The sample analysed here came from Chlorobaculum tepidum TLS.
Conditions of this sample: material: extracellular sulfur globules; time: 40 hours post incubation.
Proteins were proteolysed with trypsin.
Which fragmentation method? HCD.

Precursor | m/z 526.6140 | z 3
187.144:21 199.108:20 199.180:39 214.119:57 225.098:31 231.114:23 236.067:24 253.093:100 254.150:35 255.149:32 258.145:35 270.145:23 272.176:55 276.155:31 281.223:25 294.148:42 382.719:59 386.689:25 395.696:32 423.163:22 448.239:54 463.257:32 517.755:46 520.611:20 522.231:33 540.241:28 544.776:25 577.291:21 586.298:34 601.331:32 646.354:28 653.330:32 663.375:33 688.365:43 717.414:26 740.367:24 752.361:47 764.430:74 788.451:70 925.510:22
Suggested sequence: DHSTVIHALNTIEK, near certain, 99%
Formula: C68H112N20O23
Theoretical neutral mass: 1576.8209 Da
Intensity explained: 43%
Bond coverage: 7 of 13
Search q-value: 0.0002
Precursor neutral mass: 1576.820 Da
Order taken from the database: D1-H2, S3-V5, L9-N10, T11-I12, E13-K14
Annotated peaks: y2 at 276.155, y6 at 717.414, y7 at 788.451, y8 at 925.510, y8 2+ at 463.257, y12 2+ at 663.375, b2 at 253.093, b5 at 540.241, b6 at 653.330, b7 2+ at 395.696, b10 2+ at 544.776, y2-H2O at 258.145, b4-H2O at 423.163, b5-H2O at 522.231, b7-H2O 2+ at 386.689, b11-H2O 2+ at 586.298, a2 at 225.098, p-H2O 3+ at 520.611